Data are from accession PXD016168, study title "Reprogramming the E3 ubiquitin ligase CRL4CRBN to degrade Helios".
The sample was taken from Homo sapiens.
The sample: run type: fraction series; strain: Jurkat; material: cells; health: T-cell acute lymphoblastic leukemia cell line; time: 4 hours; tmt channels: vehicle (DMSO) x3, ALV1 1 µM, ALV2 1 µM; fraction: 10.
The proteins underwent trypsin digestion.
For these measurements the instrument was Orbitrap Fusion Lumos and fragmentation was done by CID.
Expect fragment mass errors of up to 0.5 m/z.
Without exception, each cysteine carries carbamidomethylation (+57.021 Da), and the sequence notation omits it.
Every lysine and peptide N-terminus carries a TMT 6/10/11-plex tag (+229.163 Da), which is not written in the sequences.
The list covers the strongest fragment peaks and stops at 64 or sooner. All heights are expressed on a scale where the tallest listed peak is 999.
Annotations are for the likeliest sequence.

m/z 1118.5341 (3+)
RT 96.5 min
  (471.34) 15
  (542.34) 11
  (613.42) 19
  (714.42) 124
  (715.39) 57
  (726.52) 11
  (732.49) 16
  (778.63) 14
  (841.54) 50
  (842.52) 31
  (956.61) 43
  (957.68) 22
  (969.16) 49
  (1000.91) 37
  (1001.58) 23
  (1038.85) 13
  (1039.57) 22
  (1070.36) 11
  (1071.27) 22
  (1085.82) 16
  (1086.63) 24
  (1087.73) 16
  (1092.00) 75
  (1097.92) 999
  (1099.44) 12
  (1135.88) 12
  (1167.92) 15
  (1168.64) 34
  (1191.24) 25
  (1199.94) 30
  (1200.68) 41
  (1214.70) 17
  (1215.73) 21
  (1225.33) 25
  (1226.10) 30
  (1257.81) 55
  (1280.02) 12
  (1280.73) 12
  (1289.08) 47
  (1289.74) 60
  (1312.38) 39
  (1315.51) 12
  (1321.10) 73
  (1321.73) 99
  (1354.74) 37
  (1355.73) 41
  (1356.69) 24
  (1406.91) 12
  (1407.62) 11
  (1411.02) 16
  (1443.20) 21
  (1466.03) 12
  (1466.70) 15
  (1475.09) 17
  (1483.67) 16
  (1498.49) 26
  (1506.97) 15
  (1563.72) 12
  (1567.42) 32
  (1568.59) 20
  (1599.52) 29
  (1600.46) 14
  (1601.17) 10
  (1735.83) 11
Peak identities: 714.42 y8, 1086.63 y12, 1200.68 y13, 1354.74 y15, 841.54 b6, 956.61 b7, 1214.70 b9, 969.16 y20-H2O++, 715.39 y8 isotope, 957.68 b7 isotope, 1087.73 y12 isotope
Peptide candidates:
1) LQAALDDEEAGGRPAM[Oxidation]EPGNGSLDLGGD[Dehydrated]SAGR (0.20)
2) LQAALDDEEAGGRPAM[Oxidation]EPGNGSLDLGGDS[Dehydrated]AGR (0.10)
The doubt is over which residue is modified.